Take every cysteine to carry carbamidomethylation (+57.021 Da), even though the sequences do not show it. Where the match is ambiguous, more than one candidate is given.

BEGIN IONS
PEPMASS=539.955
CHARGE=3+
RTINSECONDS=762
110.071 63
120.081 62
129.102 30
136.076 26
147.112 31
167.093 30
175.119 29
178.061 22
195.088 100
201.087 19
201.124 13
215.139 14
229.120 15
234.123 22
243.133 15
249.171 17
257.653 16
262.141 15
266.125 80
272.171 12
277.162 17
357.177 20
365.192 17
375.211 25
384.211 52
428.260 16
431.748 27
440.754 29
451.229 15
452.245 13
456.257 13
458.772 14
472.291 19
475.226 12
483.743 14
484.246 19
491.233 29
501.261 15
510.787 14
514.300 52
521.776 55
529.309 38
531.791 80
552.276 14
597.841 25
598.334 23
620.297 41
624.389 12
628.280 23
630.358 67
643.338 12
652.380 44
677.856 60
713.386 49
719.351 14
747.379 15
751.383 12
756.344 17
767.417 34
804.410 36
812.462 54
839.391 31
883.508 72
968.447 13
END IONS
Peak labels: 110.071 (H immonium) | 652.380 (b6) | 175.119 (y1) | 628.280 (y6) | 756.344 (y7) | 277.162 (b5++) | 428.260 (a4) | 483.743 (y9++) | 456.257 (b4) | 624.389 (a6) | 475.226 (y9-NH3++)
Putative peptide: RGLEPVPIQHN(deam)GGSR
Reliability: 50%
Observed mass: 1616.843 Da

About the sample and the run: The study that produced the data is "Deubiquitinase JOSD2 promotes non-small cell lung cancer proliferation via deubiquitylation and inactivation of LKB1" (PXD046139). This sample is of Homo sapiens origin. Conditions of this sample: material: cell lysate affinity pull-down. The protein sample was treated with trypsin for digestion. Setup: Q Exactive Plus, HCD.